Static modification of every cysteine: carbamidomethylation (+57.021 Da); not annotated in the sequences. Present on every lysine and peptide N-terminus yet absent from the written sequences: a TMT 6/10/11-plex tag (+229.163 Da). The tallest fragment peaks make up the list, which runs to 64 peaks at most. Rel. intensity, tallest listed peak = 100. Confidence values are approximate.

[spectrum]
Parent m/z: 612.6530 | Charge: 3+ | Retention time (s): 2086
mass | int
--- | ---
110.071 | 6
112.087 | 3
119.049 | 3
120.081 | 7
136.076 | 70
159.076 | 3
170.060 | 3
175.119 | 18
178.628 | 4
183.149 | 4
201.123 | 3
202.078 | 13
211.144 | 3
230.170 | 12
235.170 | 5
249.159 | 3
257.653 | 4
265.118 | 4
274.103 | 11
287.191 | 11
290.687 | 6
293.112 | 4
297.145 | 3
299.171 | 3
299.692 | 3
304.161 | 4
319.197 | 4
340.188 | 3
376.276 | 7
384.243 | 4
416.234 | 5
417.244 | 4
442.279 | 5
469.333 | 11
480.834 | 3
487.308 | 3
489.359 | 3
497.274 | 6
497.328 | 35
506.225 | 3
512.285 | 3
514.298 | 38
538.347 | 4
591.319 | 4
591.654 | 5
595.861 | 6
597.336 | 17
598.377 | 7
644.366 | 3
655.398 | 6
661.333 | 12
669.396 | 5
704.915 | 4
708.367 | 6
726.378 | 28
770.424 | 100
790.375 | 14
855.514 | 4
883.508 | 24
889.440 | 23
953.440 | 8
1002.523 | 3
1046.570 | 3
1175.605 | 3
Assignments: {"y1 +R": 175.119, "y2 +E": 304.161, "y3 +L": 417.244, "y4 +P": 514.298, "y4++": 257.653, "y5 +M[Oxidation]": 661.333, "y6 +E": 790.375, "y7 +Y": 953.440, "b1 +G": 287.191, "b2 +P": 384.243, "b3 +I": 497.328, "b4 +T": 598.377, "b5 +G": 655.398, "b6 +D": 770.424, "b7 +L": 883.508, "b8 +Y": 1046.570, "b9 +E": 1175.605, "y4-NH3": 497.274, "y5-CH4SO": 597.336, "y6-CH4SO": 726.378, "y7-CH4SO": 889.440, "y8-CH4SO": 1002.523, "a3": 469.333, "a7": 855.514, "prec-CH4SO+++": 591.319, "int(TG)": 159.076, "int(PI-CO)": 183.149, "int(PI)": 211.144, "int(YE-CO)": 265.118, "int(TGD)": 274.103, "int(YE)": 293.112, "int(PLE)": 340.188, "imm(R-NH3)": 112.087, "imm(Y)": 136.076, "intact tag": 230.170, "prec-CH4SO+++ 13C": 591.654}
Candidate sequences:
#1 GPITGDLYEM[Oxidation]PLER, very strong
Modified residues: oxidation on M10
Chemical formula: C78[13C]4H131N18[15N]O26S
Theoretical neutral mass: 1834.9338 Da
Mass error: +1.8 ppm
Matched intensity: 80%
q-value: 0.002
Precursor neutral mass: 1834.937 Da

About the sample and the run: Species sampled: Chryseobacterium sp. P567. Experimental condition: strain: WX1; material: cells; time: 24 h; medium: doxycycline degradation medium. The protease here was trypsin. Mass spectrometer: Orbitrap Exploris 480. Fragmentation method: HCD.